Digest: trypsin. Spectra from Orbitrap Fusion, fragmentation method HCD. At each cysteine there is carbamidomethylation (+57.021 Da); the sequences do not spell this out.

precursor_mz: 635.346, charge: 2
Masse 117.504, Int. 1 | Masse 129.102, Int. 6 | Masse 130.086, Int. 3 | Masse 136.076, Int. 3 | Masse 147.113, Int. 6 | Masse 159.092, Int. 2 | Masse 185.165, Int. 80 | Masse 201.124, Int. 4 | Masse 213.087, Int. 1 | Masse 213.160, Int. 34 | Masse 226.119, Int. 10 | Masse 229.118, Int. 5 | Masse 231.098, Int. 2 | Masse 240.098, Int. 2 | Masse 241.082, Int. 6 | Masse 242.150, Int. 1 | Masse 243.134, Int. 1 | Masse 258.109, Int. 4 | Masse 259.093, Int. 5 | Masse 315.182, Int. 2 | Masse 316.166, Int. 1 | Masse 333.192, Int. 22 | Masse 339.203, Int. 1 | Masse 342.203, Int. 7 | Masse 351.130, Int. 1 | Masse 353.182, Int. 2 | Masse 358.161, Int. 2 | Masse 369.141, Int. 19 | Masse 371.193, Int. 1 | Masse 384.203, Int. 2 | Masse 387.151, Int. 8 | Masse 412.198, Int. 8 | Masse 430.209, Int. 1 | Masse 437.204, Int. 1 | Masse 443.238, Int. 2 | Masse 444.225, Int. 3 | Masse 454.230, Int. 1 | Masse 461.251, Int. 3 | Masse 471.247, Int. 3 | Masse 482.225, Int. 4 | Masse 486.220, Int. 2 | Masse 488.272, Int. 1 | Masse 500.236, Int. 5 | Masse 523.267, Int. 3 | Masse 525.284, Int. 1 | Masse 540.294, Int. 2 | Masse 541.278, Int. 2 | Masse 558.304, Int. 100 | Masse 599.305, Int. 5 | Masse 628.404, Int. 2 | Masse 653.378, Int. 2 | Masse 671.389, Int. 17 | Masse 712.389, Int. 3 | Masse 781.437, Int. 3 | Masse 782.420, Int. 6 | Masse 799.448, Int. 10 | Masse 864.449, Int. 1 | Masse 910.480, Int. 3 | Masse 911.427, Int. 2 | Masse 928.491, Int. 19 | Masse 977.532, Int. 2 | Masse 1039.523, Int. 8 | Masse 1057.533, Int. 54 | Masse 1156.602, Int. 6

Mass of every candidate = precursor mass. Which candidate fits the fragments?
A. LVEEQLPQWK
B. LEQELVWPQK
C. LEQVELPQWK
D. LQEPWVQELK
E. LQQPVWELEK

Answer: A

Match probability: 99%
Peaks accounted for: 129.102 y1-H2O | 130.086 y1-NH3 | 147.113 y1 | 159.092 Imm-W | 185.165 a2 | 201.124 internal VE-CO | 213.160 b2 | 226.119 internal PQ | 229.118 internal VE | 231.098 internal EE-CO | 240.098 internal EQ-H2O | 241.082 internal EE-H2O | 242.150 internal QL | 258.109 internal EQ | 259.093 internal EE | 315.182 y2-H2O | 316.166 y2-NH3 | 333.192 y2 | 339.203 internal QLP | 342.203 b3 | 353.182 internal EQL-H2O | 358.161 internal VEE | 369.141 internal EEQ-H2O | 371.193 internal EQL | 387.151 internal EEQ | 412.198 internal PQW | 443.238 y3-H2O | 444.225 y3-NH3 | 461.251 y3 | 471.247 b4 | 486.220 internal VEEQ | 500.236 internal EEQL | 525.284 internal LPQW | 540.294 y4-H2O | 541.278 y4-NH3 | 558.304 y4 | 599.305 b5 | 671.389 y5 | 712.389 b6 | 782.420 y6-NH3 | 799.448 y6 | 910.480 y7-H2O | 928.491 y7 | 1039.523 y8-H2O | 1057.533 y8 | 1156.602 y9